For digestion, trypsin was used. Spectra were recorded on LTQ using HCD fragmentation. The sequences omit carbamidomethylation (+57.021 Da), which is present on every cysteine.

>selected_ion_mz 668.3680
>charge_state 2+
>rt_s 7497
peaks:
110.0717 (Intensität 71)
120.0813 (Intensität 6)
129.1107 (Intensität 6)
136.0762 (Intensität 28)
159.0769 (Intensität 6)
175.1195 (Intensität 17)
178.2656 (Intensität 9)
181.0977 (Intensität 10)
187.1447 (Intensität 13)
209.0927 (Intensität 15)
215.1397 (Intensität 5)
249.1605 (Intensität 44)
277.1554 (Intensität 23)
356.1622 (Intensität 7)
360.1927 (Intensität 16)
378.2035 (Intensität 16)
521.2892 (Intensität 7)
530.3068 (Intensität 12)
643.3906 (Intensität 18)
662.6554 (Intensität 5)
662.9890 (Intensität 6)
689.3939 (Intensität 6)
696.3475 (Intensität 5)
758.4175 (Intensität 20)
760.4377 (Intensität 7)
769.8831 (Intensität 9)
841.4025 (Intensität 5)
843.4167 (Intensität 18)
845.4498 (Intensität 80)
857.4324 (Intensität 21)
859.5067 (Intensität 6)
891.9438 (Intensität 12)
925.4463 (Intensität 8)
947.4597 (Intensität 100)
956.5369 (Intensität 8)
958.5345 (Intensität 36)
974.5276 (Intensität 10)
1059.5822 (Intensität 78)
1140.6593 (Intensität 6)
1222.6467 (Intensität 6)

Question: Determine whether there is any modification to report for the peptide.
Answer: No, none.

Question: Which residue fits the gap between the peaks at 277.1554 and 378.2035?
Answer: The observed gap, 101.0481, agrees with the residue mass of threonine (T), 101.0477.

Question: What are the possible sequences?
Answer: LYTLSDINQIR [very strong, 99%]

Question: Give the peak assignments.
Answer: 175.1195 y1, 530.3068 y4, 643.3906 y5, 758.4175 y6, 845.4498 y7, 958.5345 y8, 1059.5822 y9, 1222.6467 y10, 277.1554 b2, 378.2035 b3, 521.2892 y9-H2O++, 360.1927 b3-H2O, 249.1605 a2, 187.1447 TL-CO internal, 215.1397 TL internal, 136.0762 Y immonium

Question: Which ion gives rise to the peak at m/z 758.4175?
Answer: The m/z 758.4175 peak is y6, meaning the last 6 residues (DINQIR), charge 1+.

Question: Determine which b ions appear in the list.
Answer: b2 and b3.